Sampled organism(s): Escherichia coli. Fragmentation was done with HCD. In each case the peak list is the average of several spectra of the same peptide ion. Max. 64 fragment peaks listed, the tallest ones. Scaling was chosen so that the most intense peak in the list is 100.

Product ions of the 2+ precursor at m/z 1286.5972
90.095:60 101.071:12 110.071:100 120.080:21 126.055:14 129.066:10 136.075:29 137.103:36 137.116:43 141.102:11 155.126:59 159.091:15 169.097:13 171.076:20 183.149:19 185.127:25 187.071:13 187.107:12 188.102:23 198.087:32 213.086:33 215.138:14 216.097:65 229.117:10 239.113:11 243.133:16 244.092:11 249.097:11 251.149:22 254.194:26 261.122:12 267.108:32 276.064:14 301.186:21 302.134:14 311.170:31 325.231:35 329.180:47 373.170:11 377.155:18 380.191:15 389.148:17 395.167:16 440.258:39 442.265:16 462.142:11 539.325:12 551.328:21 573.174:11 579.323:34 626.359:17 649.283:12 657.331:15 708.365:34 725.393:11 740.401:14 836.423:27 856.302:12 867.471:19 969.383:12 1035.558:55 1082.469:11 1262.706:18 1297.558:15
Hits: {"NTLLHEQWC(cm)DLLEENSVDAVK(cm)": "90%"}
Chemical formula: C110H170N28O41S
Calculated mass: 2571.1799 Da
Share of listed intensity explained: 38%
Backbone bonds with an ion: 6 of 20
Residues the ladder does not order: N1-T2, W8-K21
Ion assignments: {"imm Q": 101.071, "imm H": 110.071, "imm W": 159.091, "y1-H2O": 187.107, "a2": 188.102, "b2-H2O": 198.087, "b2": 216.097, "a3": 301.186, "int(SVD)": 302.134, "b3-H2O": 311.170, "b3": 329.180, "int(SVDA)": 373.170, "int(HEQ-H2O)": 377.155, "int(LHE)": 380.191, "int(HEQ)": 395.167, "b4": 442.265, "a5": 551.328, "b5": 579.323, "b6": 708.365, "b7": 836.423}